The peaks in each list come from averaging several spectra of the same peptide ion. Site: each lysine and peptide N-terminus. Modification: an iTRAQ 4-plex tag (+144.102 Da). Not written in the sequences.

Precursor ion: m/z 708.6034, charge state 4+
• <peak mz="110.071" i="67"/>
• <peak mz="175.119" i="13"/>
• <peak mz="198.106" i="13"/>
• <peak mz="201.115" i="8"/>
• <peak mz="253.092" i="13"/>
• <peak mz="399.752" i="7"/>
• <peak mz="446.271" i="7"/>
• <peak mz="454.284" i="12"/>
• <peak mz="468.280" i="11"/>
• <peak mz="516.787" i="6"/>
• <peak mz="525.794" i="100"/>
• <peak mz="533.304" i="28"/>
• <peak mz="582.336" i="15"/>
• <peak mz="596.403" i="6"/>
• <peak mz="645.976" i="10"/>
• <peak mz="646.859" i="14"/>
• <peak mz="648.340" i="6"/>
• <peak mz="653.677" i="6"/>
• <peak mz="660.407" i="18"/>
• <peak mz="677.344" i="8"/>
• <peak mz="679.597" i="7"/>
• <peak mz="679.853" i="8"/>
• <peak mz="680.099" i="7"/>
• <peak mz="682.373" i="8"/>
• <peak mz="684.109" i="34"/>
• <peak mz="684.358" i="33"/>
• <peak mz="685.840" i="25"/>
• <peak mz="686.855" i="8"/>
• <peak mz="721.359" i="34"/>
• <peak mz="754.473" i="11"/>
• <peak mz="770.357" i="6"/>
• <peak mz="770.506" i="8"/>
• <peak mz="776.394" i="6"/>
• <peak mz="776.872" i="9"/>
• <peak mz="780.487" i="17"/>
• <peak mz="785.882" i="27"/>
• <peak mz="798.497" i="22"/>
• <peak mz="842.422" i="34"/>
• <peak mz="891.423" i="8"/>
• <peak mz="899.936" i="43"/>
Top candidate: RPVVTTHDLEAPSRANS(+79.97)QDSLASR
Certainty: 0.65
Lower-ranked matches: RPVVTTHDLEAPS(+79.97)RANSQDSLASR [0.35]
Taxon: Mus musculus
Annotated peaks, taking the likeliest candidate:
110.071: imm H
175.119: y1
253.092: internal-HD
399.752: b6^2
446.271: y4
468.280: b7^2
516.787: b8-H2O^2
525.794: b8^2
533.304: y5
582.336: b9^2
596.403: b4
646.859: b10^2
648.340: y6
682.373: b11^2
684.109: precursor-H3PO4^4
684.358: precursor-H3PO4^4 13C
685.840: y13-H3PO4^2
721.359: y14-H3PO4^2
770.357: y14^2
770.506: a6
776.394: y7
780.487: b6-H2O
785.882: y15-H3PO4^2
798.497: b6
842.422: y16-H3PO4^2
891.423: y16^2
899.936: y17-H3PO4^2

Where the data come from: Sample source (organism): Mus musculus. Precursors were fragmented using HCD.